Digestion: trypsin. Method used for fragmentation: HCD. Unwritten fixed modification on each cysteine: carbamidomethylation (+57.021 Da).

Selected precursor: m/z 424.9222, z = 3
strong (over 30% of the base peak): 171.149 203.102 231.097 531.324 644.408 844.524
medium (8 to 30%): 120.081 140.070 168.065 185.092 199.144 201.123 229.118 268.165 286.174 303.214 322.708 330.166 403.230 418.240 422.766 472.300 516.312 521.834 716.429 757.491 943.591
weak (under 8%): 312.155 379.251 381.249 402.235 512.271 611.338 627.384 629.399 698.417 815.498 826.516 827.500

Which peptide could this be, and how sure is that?
  TEVVSLLLDRK 0.99

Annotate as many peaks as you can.
y7+ = 844.52 | a2+ = 203.10 | y4+ = 531.32 | y5+ = 644.41 | int VV-CO = 171.15 | b2+ = 231.10 | int SL = 201.12 | y3+ = 418.24 | int VV = 199.14 | y7++ = 422.77 | y6+ = 757.49 | y2+ = 303.21 | y8+ = 943.59 | int EV = 229.12 | y8++ = 472.30 | b3+ = 330.17 | y9++ = 521.83 | int VVS = 286.17 | int VVS-H2O = 268.17 | y5++ = 322.71 | y6++ = 379.25 | y7-H2O+ = 826.52 | b3-H2O+ = 312.16 | y7-NH3+ = 827.50 | b6-H2O+ = 611.34 | y5-NH3+ = 627.38

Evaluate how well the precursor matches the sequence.
Computed m/z 424.9222, giving -0.1 ppm error.

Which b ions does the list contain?
b2 and b3.